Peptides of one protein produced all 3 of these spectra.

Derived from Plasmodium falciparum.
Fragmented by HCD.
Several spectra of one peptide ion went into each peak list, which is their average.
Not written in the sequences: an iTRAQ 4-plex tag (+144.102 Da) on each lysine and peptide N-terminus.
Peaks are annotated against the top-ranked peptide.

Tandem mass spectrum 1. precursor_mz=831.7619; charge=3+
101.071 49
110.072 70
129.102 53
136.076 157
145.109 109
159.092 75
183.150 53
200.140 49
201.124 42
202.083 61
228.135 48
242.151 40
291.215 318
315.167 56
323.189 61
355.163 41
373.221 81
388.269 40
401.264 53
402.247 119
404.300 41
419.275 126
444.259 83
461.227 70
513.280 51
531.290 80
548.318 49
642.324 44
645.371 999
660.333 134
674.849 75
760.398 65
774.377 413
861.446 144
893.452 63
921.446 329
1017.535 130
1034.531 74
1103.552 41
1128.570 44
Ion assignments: 101.071 (imm. Q), 145.109 (cleaved tag), 200.140 (int NL-CO), 201.124 (int LS), 202.083 (int SN), 228.135 (int NL), 242.151 (int LQ), 291.215 (y1), 315.167 (int LSN), 323.189 (y4 2+), 355.163 (int PEQ), 373.221 (b2), 401.264 (y2-H2O), 402.247 (y2-NH3), 419.275 (y2), 444.259 (b3), 513.280 (b4-H2O), 531.290 (b4), 548.318 (y3), 642.324 (b5-H2O), 645.371 (y4), 660.333 (b5), 760.398 (y5), 774.377 (b6), 861.446 (y6), 893.452 (a7), 921.446 (b7), 1017.535 (y8), 1034.531 (b8), 1103.552 (b9-H2O), 1128.570 (y9-NH3)
Sequence: IDASENFLSNLQGVTDPEQK
P(correct): 0.99

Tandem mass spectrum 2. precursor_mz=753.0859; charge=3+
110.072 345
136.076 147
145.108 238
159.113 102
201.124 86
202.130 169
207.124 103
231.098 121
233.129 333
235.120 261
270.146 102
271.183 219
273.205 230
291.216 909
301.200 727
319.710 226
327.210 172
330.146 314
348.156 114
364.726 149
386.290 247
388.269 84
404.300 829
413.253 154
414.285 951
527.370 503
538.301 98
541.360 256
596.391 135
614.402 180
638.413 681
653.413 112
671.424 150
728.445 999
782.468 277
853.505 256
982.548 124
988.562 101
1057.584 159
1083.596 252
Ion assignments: 110.072 (imm. H), 136.076 (imm. Y), 145.108 (cleaved tag), 201.124 (int LS), 202.130 (b1), 207.124 (int PH-CO), 231.098 (int TE), 235.120 (int PH), 271.183 (y3 2+), 273.205 (a2), 291.216 (y1), 301.200 (b2), 319.710 (y4 2+), 330.146 (int PYS-H2O), 348.156 (int PYS), 386.290 (a3), 404.300 (y2), 414.285 (b3), 527.370 (b4), 541.360 (y3), 596.391 (b5-H2O), 614.402 (b5), 638.413 (y4), 653.413 (b6-H2O), 671.424 (b6), 728.445 (b7), 782.468 (y6), 853.505 (y7), 982.548 (y8), 988.562 (b9), 1057.584 (b10-H2O), 1083.596 (y9)
Sequence: GVILSGGPYSVTEAGSPHLK
P(correct): 0.99

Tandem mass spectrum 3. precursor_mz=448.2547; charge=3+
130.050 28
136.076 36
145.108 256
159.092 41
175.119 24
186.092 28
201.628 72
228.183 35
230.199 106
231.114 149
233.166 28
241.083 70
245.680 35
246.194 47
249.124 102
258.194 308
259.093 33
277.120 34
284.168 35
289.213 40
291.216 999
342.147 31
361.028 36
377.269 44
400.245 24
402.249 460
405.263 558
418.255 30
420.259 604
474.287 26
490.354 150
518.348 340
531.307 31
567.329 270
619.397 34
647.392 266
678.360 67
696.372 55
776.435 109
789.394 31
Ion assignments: 145.108 (cleaved tag), 201.628 (y2-H2O 2+), 230.199 (a1), 241.083 (int EE-H2O), 249.124 (int EF-CO), 258.194 (b1), 259.093 (int EE), 277.120 (int EF), 284.168 (y3 2+), 291.216 (y1), 377.269 (a2), 402.249 (y2-H2O), 405.263 (b2), 420.259 (y2), 490.354 (a3), 518.348 (b3), 567.329 (y3), 619.397 (a4), 647.392 (b4), 678.360 (y4-H2O), 696.372 (y4), 776.435 (b5)
Sequence: LFIEEFEK
P(correct): 0.99

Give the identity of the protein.
GMP synthase [glutamine-hydrolyzing] (GMPS, Q8IJR9).

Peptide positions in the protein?
GVILSGGPYSVTEAGSPHLK (52-71), IDASENFLSNLQGVTDPEQK (316-335), LFIEEFEK (342-349).

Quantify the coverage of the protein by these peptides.
9% of the protein: 48 of 555 residues.